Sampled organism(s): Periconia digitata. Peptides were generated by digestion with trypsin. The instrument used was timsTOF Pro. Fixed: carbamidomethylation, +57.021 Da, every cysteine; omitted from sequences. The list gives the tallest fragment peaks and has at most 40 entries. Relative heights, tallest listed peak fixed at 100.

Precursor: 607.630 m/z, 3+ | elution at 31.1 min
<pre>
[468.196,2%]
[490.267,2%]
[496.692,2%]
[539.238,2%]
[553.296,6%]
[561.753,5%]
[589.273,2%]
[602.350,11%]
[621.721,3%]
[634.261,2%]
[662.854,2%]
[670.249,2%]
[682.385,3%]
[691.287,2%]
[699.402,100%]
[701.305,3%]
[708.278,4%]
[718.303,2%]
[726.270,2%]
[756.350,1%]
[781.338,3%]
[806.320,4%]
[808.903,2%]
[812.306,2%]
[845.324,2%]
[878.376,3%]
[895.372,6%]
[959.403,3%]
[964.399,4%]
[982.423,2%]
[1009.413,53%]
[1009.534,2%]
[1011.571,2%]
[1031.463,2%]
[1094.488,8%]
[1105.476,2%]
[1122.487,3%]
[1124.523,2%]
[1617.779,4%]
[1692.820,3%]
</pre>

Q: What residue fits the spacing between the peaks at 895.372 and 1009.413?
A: Observed 114.041, residue mass 114.043, matched to asparagine (N).

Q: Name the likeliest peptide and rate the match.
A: GFYEHFNNIPIDNLK (prob. 0.99)

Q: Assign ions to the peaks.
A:
* 602.35 = y5
* 699.40 = y6
* 662.85 = y11^2
* 808.90 = y13^2
* 634.26 = b5
* 895.37 = b7
* 1009.41 = b8
* 561.75 = b9^2
* 1105.48 = b9-NH3
* 553.30 = int PIDNL

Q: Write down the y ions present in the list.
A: y5, y6, y11 and y13.

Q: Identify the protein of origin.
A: Translation initiation factor eIF4e (PDIGIT_LOCUS14065, A0A9W4XQT7), residues 314 to 328.

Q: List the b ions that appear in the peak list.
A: b5, b7, b8 and b9.